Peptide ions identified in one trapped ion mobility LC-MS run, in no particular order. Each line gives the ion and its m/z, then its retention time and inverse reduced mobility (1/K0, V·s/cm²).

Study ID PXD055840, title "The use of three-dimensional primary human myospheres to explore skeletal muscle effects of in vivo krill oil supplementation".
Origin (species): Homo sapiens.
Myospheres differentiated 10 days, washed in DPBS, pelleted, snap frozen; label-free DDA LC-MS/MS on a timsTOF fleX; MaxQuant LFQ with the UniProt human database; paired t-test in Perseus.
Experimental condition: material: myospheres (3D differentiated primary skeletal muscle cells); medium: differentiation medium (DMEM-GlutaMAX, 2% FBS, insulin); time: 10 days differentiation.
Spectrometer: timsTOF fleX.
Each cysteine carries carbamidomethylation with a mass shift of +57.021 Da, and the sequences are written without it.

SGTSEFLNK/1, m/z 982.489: 14.5 min, 1/K0 1.276
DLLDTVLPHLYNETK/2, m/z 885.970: 39.2 min, 1/K0 1.121
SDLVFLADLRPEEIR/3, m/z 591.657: 36.0 min, 1/K0 0.866
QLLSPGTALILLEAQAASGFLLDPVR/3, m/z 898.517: 42.1 min, 1/K0 1.151
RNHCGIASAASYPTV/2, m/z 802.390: 17.3 min, 1/K0 1.012
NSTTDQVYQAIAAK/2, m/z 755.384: 24.6 min, 1/K0 1.005
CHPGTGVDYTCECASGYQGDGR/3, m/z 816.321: 14.3 min, 1/K0 0.893
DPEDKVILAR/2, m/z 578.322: 16.4 min, 1/K0 0.875
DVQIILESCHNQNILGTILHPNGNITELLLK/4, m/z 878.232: 41.9 min, 1/K0 1.066
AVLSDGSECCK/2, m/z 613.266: 9.2 min, 1/K0 0.869
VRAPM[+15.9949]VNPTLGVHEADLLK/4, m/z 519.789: 25.3 min, 1/K0 0.862
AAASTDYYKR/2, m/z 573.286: 7.7 min, 1/K0 0.880
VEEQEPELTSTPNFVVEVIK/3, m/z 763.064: 37.0 min, 1/K0 0.985
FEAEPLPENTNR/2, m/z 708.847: 18.6 min, 1/K0 0.926
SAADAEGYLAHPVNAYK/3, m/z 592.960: 21.4 min, 1/K0 0.857
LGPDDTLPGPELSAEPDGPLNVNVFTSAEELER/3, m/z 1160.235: 41.8 min, 1/K0 1.137
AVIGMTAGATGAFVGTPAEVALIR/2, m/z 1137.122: 38.2 min, 1/K0 1.257
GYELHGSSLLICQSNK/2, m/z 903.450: 23.2 min, 1/K0 1.101
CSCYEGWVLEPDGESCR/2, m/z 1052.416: 29.6 min, 1/K0 1.137
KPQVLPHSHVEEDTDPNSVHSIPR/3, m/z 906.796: 13.4 min, 1/K0 0.982
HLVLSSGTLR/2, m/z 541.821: 16.5 min, 1/K0 0.864
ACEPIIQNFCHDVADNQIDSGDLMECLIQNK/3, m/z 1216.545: 38.9 min, 1/K0 1.153
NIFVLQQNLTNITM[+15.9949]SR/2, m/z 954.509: 35.9 min, 1/K0 1.152
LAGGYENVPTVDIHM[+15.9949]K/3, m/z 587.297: 21.6 min, 1/K0 0.859
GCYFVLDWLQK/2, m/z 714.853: 40.9 min, 1/K0 0.965
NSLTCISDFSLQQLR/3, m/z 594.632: 35.2 min, 1/K0 0.861
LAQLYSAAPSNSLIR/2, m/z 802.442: 28.2 min, 1/K0 1.023